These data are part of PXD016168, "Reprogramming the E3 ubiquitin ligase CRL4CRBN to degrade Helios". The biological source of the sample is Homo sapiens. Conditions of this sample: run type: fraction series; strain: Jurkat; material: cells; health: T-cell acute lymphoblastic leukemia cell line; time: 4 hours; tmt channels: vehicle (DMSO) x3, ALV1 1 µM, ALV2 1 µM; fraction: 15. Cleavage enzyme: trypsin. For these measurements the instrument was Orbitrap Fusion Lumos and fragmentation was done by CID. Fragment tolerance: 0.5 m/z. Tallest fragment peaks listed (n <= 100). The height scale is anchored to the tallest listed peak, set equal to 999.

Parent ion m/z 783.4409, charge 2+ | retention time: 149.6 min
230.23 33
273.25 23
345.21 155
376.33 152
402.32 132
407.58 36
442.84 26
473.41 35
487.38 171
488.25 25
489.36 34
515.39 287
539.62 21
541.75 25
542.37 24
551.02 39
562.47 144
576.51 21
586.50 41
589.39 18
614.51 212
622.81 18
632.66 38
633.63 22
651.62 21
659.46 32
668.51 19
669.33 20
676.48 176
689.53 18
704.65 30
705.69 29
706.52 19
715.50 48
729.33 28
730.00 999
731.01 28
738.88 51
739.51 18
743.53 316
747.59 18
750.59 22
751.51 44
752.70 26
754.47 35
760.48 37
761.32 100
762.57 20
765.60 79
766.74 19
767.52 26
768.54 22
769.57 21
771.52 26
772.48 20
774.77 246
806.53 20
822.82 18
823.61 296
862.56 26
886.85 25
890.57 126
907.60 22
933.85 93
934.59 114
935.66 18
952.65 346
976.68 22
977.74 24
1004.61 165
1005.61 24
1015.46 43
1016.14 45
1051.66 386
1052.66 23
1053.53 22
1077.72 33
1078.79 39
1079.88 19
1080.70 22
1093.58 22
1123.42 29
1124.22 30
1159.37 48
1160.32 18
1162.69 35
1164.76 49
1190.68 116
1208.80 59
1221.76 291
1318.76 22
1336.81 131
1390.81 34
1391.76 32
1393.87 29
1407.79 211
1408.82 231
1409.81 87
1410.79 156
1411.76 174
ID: [TMT6plex]-DGIVEFNWK[TMT6plex]
Confidence: 99%
Mods: a TMT 6/10/11-plex tag on the N-terminus and a TMT 6/10/11-plex tag on K9; Molecular formula: C68[13C]8H114N14[15N]2O19; Theoretical neutral mass: 1564.8655 Da; Explained intensity: 51%; Bond coverage: 8 of 8; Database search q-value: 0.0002; Taxon: Homo sapiens; Observed mass: 1564.867 Da; Stretches of unproven order: none
Marked peaks:
| m/z | ion |
|---|---|
| 345.21 | b1+ |
| 376.33 | y1+ |
| 402.32 | b2+ |
| 487.38 | a3+ |
| 515.39 | b3+ |
| 562.47 | y2+ |
| 586.50 | a4+ |
| 614.51 | b4+ |
| 659.46 | y3-NH3+ |
| 676.48 | y3+ |
| 715.50 | a5+ |
| 743.53 | b5+ |
| 774.77 | precursor-H2O++ |
| 806.53 | y4-NH3+ |
| 823.61 | y4+ |
| 862.56 | a6+ |
| 890.57 | b6+ |
| 934.59 | y5-H2O+ |
| 952.65 | y5+ |
| 1004.61 | b7+ |
| 1005.61 | b7+ iso1 |
| 1051.66 | y6+ |
| 1052.66 | y6+ iso1 |
| 1162.69 | a8+ |
| 1164.76 | y7+ |
| 1190.68 | b8+ |
| 1221.76 | y8+ |